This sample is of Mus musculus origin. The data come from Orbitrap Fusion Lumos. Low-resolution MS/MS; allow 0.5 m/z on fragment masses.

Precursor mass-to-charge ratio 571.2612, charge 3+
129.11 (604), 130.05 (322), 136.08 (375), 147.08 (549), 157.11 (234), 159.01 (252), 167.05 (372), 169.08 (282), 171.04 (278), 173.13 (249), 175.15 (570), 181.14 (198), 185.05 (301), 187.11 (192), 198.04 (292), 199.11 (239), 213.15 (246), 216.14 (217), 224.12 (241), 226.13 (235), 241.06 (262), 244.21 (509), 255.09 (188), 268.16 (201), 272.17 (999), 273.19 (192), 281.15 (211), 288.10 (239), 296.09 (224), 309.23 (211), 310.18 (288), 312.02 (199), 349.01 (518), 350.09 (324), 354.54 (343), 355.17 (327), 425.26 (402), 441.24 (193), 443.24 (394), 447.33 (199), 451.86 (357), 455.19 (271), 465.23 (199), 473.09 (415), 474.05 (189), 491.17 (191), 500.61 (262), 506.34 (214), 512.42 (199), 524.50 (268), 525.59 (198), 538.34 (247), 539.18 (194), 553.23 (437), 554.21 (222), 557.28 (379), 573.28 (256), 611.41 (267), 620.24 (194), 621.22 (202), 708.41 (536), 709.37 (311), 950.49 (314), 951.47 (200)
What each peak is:
175.15  y1
288.10  y2
425.26  y3
213.15  y3^2
611.41  y4
708.41  y5
447.33  y8^2
950.49  y9
524.50  y10^2
129.11  b2
216.14  b3
157.11  y1-18
159.01  W immonium
709.37  y5 M+1
951.47  y9 M+1
Proposed sequence: AGSAGGPS(+79.97)PGGGAPWHLR, 0.90; AGS(+79.97)AGGPSPGGGAPWHLR, 0.05
The doubt is over which residue is modified.
Formula: C71H107N24O24P; Theoretical neutral mass: 1710.7628 Da; Measured neutral mass: 1710.762 Da